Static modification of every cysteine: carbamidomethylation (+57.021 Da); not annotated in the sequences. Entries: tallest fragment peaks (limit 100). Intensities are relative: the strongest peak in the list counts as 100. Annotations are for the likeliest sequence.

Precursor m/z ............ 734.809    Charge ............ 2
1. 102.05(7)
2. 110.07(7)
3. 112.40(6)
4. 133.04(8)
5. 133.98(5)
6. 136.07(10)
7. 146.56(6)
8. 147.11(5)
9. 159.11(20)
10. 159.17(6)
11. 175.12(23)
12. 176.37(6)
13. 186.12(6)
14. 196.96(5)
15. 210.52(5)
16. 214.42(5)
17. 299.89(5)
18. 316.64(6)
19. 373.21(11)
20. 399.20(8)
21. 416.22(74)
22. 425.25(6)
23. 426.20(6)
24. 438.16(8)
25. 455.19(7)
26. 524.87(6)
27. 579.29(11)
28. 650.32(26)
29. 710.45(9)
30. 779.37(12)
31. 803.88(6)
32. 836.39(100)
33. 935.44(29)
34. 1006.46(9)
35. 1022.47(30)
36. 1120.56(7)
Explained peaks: Imm-E = 102.05, Imm-C(cam) = 133.04, Imm-Y = 136.07, y1+ = 175.12, y4-NH3+ = 399.20, y4+ = 416.22, y5+ = 579.29, y6+ = 650.32, y7+ = 779.37, y8+ = 836.39, y9+ = 935.44, y10+ = 1022.47
Shortlist: {"GDGGCSVGEAYPGSR": "very strong, 99%"}
Cleavages seen: 8 of 14
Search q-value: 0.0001
Taxon: Toxoplasma gondii

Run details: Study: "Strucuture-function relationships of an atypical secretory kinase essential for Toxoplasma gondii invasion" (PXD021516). Biological source: Toxoplasma gondii GT1. The peptides result from digestion with trypsin. The instrument used was Q Exactive Plus.